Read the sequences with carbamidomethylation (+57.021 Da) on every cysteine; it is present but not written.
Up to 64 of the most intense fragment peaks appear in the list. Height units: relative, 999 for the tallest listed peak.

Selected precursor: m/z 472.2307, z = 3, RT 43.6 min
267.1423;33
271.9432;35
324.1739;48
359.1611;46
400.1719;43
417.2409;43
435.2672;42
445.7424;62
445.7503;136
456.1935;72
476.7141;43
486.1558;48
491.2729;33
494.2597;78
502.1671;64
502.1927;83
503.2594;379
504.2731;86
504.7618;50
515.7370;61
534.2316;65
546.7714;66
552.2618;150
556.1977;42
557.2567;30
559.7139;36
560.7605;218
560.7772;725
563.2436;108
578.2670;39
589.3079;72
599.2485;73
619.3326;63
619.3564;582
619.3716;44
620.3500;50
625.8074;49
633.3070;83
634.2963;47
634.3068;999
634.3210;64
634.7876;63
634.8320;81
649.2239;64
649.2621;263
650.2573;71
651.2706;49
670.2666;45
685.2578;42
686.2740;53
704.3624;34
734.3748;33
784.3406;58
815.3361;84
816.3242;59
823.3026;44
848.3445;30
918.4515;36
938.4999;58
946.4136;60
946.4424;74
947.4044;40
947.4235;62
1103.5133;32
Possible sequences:
1. FFDDRDPSLFR (0.99)
Chemical formula: C65H91N17O19; Mass error: +1.8 ppm; Bonds covered: 7 of 10; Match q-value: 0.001; Species: Candidatus Lokiarchaeum; Precursor neutral mass: 1413.670 Da
Matched peaks: 435.27 y3; 445.74 y7²⁺; 494.26 y8-H2O²⁺; 502.19 internal DDRD; 503.26 y8²⁺; 534.23 internal FDDR; 552.26 y9-NH3²⁺; 560.78 y9²⁺; 619.36 y5; 634.31 y10²⁺; 734.37 y6; 1103.51 y9-NH3

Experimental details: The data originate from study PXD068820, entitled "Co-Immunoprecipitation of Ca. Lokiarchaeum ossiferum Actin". Sample source (organism): Candidatus Lokiarchaeum ossiferum. Sample details: material: formaldehyde-crosslinked cell lysate; treatment: anti-Lokiactin antibody pull-down; extract: immunoprecipitation, on-bead digest. Proteins were subjected to digestion with trypsin. MS instrument: timsTOF HT.